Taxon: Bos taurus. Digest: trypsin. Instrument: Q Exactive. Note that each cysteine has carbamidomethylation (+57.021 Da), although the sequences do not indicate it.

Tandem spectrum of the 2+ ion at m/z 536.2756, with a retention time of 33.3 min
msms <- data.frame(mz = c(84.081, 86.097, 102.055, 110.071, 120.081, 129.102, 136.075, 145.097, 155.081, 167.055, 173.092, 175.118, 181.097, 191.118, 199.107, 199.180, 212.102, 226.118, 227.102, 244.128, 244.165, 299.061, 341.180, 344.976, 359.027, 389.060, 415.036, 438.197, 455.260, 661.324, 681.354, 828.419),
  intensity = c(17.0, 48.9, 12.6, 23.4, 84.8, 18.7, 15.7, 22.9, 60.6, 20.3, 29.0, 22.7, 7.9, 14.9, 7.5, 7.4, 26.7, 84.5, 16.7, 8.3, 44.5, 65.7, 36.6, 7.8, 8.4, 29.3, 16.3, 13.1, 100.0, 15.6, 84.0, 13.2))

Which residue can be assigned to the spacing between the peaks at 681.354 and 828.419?
Taking the difference yields 147.065, in agreement with phenylalanine (F), residue mass 147.068.

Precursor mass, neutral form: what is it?
1070.537 Da, calculated as (m/z − 1.00728) × 2.

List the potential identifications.
ATAFPEPNPK (0.99)

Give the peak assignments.
y4 455.260 | imm(F) 120.081 | b3-18 226.118 | y6 681.354 | b2-18 155.081 | y2 244.165 | y6(2+) 341.180 | b2 173.092 | int(PN) 212.102 | a2 145.097 | y1-18 129.102 | imm(K-17) 84.081 | int(PE) 227.102 | y7 828.419 | int(PEPN) 438.197 | imm(E) 102.055 | b3 244.128 | int(PE-28) 199.107